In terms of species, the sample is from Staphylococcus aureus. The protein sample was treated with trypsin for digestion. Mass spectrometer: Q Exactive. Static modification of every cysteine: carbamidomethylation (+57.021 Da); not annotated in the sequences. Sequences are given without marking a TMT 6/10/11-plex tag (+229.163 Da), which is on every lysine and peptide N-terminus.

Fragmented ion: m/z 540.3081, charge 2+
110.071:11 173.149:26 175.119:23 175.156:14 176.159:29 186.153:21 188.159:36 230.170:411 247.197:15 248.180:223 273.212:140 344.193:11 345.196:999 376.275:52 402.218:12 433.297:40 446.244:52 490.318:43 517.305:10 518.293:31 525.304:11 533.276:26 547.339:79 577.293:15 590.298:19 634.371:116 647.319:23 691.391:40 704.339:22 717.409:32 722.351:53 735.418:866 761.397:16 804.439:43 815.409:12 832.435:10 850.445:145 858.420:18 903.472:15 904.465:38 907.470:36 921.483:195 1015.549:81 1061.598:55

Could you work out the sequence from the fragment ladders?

The 2+ precursor ion, m/z 540.3081, has neutral mass 1078.602 Da.

y series from the C-terminal end, starting value H2O + H+ (19.018):
y1 376.275: +357.257 = K(+229.16)
y2 433.297: +57.022 = G
y3 490.318: +57.021 = G
y4 547.339: +57.021 = G
y5 634.371: +87.032 = S
y6 735.418: +101.047 = T
End of the y ladder to MH+: 344.19 = possibly D, after taking off the terminal +229.16

b ions, from the N-terminus, starting at a proton (1.007):
b1 345.196: +344.189 = possibly D, after taking off the terminal +229.16
b2 446.244: +101.048 = T
b3 533.276: +87.032 = S
b4 590.298: +57.022 = G
b5 647.319: +57.021 = G
b6 704.339: +57.020 = G
The whole peptide (MH+ - H2O) lies 357.26 above the last b ion, matching K(+229.16)

Reading, N- to C-terminus: {344.189}TSGGGK (unresolved stretches are given as masses).

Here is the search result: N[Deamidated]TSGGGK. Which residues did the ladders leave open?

344.189 = [TMT6plex]-N[Deamidated] (calculated 344.190)
Peptide mass: 1078.602 Da (calculated).

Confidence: firm, 99%
What each peak is:
230.170  whole tag
345.196  b1
376.275  y1
433.297  y2
446.244  b2
490.318  y3
533.276  b3
547.339  y4
590.298  b4
634.371  y5
647.319  b5
704.339  b6
717.409  y6-H2O
735.418  y6